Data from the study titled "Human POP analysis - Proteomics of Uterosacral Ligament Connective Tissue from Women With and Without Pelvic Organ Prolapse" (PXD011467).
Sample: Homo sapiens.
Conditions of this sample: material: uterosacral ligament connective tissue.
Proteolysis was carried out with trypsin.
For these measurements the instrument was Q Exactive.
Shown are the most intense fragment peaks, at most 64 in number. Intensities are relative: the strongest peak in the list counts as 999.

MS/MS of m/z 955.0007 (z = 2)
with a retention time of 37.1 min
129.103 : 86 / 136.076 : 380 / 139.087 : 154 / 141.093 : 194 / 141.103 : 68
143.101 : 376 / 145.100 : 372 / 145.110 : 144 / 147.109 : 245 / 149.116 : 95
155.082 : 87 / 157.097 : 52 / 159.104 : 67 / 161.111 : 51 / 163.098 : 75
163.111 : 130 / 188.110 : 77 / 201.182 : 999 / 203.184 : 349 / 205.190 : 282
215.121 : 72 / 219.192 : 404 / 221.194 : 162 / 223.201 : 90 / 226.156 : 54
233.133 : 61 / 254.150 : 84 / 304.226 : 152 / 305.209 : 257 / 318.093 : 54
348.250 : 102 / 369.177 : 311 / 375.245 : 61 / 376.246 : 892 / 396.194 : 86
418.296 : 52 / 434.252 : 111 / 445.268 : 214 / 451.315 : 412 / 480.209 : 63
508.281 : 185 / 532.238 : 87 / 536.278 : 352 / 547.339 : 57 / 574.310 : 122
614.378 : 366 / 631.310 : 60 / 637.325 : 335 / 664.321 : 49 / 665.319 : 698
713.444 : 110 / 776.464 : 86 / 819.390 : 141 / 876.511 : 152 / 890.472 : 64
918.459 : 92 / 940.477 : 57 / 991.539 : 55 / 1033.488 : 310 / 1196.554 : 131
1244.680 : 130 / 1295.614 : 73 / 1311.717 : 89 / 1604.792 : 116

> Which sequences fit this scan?
[iTRAQ8plex]-AC[Carbamidomethyl]EPGVDYVYK[iTRAQ8plex] (prob. 99%)

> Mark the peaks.
129.103: int(GV-CO), 136.076: immonium Y, 155.082: int(PG), 157.097: int(GV), 254.150: int(PGV), 305.209: cleaved tag, 348.250: a1+, 369.177: int(PGVD), 376.246: b1+, 451.315: y1+, 508.281: a2+, 532.238: int(PGVDY), 536.278: b2+, 574.310: y7++, 614.378: y2+, 637.325: a3+, 665.319: b3+, 713.444: y3+, 819.390: b5+, 876.511: y4+, 890.472: a6+, 918.459: b6+, 991.539: y5+, 1033.488: b7+, 1196.554: b8+, 1244.680: y8+, 1295.614: b9+

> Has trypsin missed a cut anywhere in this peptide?
None.

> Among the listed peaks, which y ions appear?
y1, y2, y3, y4, y5, y7 and y8.

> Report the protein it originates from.
Complement C3 (C3, P01024), residues 1536 to 1546; number of other genes with the same peptide: 1.